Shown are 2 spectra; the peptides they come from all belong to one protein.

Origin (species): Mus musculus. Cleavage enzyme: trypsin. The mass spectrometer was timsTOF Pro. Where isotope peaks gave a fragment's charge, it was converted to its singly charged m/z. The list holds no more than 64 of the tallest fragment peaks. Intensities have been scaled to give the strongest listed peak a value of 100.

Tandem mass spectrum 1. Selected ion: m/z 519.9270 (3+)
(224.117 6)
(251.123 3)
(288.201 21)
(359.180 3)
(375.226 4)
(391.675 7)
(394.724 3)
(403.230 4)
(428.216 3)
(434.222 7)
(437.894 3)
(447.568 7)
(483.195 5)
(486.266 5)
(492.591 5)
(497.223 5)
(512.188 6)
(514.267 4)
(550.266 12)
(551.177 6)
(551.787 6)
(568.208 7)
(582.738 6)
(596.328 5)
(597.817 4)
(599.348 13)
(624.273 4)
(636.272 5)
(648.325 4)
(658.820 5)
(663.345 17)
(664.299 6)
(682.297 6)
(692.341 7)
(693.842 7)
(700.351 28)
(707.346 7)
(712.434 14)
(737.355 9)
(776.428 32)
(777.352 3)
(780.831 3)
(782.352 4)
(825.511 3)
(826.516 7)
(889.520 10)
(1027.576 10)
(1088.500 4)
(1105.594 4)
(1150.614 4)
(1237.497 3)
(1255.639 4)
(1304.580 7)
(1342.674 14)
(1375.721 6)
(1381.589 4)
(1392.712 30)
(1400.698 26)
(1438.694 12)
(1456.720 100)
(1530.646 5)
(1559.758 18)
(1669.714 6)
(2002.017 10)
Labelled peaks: 288.201 is y2 +LR; 403.230 is y3 +D; 550.266 is y4 +M(+15.99); 663.345 is y5 +L; 776.428 is y6 +I; 889.520 is y7 +L; 1255.639 is y10 +DNH; 1342.674 is y11 +S; 700.351 is y12(2+) +G; 1456.720 is y13 +G; 782.352 is b8; 391.675 is b8(2+); 692.341 is b13(2+); 486.266 is y4-CH4SO; 599.348 is y5-CH4SO; 712.434 is y6-CH4SO; 1392.712 is y13-CH4SO; 1438.694 is y13-H2O
Likeliest peptide: TGGSDNHLILM(+15.99)DLR
Confidence: 0.99

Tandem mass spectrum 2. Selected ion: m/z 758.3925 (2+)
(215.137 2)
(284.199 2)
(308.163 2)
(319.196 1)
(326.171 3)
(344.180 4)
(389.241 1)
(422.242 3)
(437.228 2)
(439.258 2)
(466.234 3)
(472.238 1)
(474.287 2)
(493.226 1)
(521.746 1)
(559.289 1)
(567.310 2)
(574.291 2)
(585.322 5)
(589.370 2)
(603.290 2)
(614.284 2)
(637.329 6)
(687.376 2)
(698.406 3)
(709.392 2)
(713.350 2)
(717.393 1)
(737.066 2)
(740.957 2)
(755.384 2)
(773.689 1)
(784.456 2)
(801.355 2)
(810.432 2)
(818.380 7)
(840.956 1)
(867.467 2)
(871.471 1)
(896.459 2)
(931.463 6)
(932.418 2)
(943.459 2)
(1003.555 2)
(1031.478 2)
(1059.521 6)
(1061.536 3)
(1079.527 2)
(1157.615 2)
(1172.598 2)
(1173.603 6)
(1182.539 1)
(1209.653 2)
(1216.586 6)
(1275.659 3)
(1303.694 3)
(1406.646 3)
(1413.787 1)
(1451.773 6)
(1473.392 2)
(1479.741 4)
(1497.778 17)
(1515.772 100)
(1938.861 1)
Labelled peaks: 319.196 is y3 +ATK; 466.234 is y4 +M(+15.99); 603.290 is y5 +H; 818.380 is y7 +QS; 931.463 is y8 +I; 1059.521 is y9 +Q; 1172.598 is y10 +L; 637.329 is y11(2+) +T; 344.180 is b3 +ELT; 585.322 is b5 +LQ; 698.406 is b6 +I; 801.355 is y7-NH3; 867.467 is y8-CH4SO; 521.746 is y9-NH3(2+); 1209.653 is y11-CH4SO; 326.171 is b3-H2O; 567.310 is b5-H2O; 215.137 is a2; 1515.772 is p
Likeliest peptide: ELTLQIQSHM(+15.99)ATK
Confidence: 0.99

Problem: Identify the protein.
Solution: Serine hydroxymethyltransferase, cytosolic (Shmt1, P50431).

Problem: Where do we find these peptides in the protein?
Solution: TGGSDNHLILMDLR (345-358), ELTLQIQSHMATK (424-436).

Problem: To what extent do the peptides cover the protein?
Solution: Coverage 6% (27/478 residues).